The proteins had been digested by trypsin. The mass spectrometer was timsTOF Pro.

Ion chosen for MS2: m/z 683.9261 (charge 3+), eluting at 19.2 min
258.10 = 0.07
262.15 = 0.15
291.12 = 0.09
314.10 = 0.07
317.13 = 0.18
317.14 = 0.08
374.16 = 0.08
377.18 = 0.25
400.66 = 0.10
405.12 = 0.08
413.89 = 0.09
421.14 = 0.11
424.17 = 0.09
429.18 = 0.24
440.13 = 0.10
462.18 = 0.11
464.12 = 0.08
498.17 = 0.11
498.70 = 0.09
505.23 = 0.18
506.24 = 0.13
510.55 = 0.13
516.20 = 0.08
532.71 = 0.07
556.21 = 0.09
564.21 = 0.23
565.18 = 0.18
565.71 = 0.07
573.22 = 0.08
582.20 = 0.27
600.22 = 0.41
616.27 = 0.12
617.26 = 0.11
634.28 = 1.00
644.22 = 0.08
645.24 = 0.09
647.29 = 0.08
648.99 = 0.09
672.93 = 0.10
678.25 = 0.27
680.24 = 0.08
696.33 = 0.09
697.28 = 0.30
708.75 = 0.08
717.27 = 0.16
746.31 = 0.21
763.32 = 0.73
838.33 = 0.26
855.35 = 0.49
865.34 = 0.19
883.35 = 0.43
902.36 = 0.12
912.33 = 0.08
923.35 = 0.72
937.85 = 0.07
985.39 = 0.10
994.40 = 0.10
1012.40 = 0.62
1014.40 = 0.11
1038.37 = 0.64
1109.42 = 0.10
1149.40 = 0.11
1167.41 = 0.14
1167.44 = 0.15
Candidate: C[Carbamidomethyl]SGHTGPWEDC[Carbamidomethyl]EEQDSR
Match confidence: very strong, 99%
Elemental formula: C80H116N26O34S2 | Monoisotopic mass: 2048.7589 Da | Share of listed intensity explained: 66% | Backbone bonds with an ion: 10 of 16 | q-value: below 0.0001 | Measured neutral mass: 2048.756 Da
Peaks accounted for: 634.28 (y5); 763.32 (y6); 923.35 (y7); 1038.37 (y8); 1012.40 (b9); 855.35 (a8); 883.35 (b8); 600.22 (b6); 697.28 (b7); 678.25 (precursor-NH3 3+); 582.20 (b6-H2O); 377.18 (y3); 564.21 (b10 2+); 865.34 (b8-H2O); 505.23 (y4); 717.27 (y11-NH3 2+); 262.15 (y2); 1167.41 (y9); 616.27 (y5-H2O); 462.18 (y7 2+); 1149.40 (y9-H2O); 617.26 (y5-NH3); 994.40 (b9-H2O); 1109.42 (b10-H2O); 644.22 (b11 2+); 708.75 (b12 2+)